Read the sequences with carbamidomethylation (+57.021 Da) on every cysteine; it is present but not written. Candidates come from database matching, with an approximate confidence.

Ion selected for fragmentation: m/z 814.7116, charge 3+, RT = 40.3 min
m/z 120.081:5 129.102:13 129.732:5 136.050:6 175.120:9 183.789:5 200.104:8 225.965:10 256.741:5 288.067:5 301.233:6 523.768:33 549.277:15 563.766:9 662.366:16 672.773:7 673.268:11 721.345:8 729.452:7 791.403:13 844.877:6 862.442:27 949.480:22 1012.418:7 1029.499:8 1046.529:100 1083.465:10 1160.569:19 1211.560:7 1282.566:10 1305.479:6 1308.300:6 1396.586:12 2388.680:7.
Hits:
#1 SKETFQCMAQANPSAELTWSR (98%)
Modified residues: only the fixed ones
Elemental formula: C103H160N30O35S2
Error: +1.1 ppm
Share of listed intensity explained: 73%
Bond coverage: 11 of 20
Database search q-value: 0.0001
Precursor neutral mass: 2441.113 Da
Peaks accounted for:
* 120.081 = F immonium
* 175.120 = y(1)
* 200.104 = int AQ
* 523.768 = y(9)²⁺
* 549.277 = y(4)
* 662.366 = y(5)
* 721.345 = b(6)
* 791.403 = y(6)
* 862.442 = y(7)
* 949.480 = y(8)
* 1012.418 = b(8)
* 1029.499 = y(9)-NH3
* 1046.529 = y(9)
* 1083.465 = b(9)
* 1160.569 = y(10)
* 1282.566 = b(11)
* 1396.586 = b(12)

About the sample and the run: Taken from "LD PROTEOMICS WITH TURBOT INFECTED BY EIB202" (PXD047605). In terms of species, the sample is from Scophthalmus maximus. Sample conditions: material: liver lipid droplets; time: 48 hours post-injection; treatment: PBS injection (control). Cleaved with trypsin. Instrument: Q Exactive HF, HCD.